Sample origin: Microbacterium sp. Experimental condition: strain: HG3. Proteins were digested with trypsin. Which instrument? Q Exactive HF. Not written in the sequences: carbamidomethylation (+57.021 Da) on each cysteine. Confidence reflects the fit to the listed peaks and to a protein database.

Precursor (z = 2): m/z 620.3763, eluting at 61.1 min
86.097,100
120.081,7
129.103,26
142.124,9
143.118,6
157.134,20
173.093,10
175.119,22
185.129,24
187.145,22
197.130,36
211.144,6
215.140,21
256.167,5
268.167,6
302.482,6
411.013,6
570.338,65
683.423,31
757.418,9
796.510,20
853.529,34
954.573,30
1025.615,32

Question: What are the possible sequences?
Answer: LTATGILPQVAR
Estimated probability: 99%
Other candidates: none

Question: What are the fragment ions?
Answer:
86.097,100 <L/I immonium>
120.081,7 <?>
129.103,26 <?>
142.124,9 <?>
143.118,6 <?>
157.134,20 <?>
173.093,10 <internal TA>
175.119,22 <y1>
185.129,24 <?>
187.145,22 <a2>
197.130,36 <b2-H2O>
211.144,6 <internal LP>
215.140,21 <b2>
256.167,5 <?>
268.167,6 <b3-H2O>
302.482,6 <?>
411.013,6 <?>
570.338,65 <y5>
683.423,31 <y6>
757.418,9 <?>
796.510,20 <y7>
853.529,34 <y8>
954.573,30 <y9>
1025.615,32 <y10>

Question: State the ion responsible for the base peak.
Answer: The ion L/I immonium gives the peak at m/z 86.097; it corresponds to the immonium ion of leucine or isoleucine.